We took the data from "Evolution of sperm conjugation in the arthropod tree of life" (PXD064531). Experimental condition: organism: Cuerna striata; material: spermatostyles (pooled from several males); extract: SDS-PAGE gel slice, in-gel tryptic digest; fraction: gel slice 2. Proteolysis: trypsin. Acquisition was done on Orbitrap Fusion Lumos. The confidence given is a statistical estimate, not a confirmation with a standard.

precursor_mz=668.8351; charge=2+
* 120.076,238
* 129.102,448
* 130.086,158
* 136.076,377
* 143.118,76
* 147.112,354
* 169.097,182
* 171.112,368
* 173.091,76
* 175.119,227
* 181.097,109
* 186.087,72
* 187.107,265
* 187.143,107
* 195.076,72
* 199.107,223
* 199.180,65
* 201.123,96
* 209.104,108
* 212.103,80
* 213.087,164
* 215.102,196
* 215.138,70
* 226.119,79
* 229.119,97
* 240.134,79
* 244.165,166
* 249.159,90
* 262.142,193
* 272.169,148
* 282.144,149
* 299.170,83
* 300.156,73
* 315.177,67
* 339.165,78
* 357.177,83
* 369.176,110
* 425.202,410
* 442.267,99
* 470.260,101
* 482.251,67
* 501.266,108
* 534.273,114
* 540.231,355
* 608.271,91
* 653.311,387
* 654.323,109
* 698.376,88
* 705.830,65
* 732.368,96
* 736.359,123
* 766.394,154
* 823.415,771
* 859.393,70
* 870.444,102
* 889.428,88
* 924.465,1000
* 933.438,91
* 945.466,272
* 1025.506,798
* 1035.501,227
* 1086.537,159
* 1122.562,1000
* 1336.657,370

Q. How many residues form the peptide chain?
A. 12 residues long.

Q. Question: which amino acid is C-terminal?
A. Lysine, K.

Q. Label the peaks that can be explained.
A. y1+ (147.112), y2+ (262.142), y3+ (425.202), y4+ (540.231), y5+ (653.311), y6+ (766.394), y7+ (823.415), y8+ (924.465), y9+ (1025.506), y10+ (1122.562), b2+ (215.102), y1-H2O+ (129.102), y1-NH3+ (130.086), a2+ (187.107), precursor+ (1336.657), internal-GL-CO (143.118), internal-GL (171.112), internal-PT-H2O (181.097), internal-PT (199.107), internal-ID-CO (201.123), internal-DP (213.087), internal-ID (229.119), internal-PTT-H2O (282.144), internal-PTT (300.156), internal-PTTG (357.177), internal-PTTGL (470.260), imm(Y) (136.076)

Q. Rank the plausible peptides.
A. {"VDPTTGLIDYDK": "99%"}

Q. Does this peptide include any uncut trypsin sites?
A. It has none.

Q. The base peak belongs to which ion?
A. The identity of the m/z 924.465 peak is y8+: the last 8 residues (TGLIDYDK), charge 1+.

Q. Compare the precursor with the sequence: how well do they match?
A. The theoretical m/z is 668.8352, which gives an error of -0.1 ppm.

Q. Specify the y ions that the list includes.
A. y1, y2, y3, y4, y5, y6, y7, y8, y9 and y10.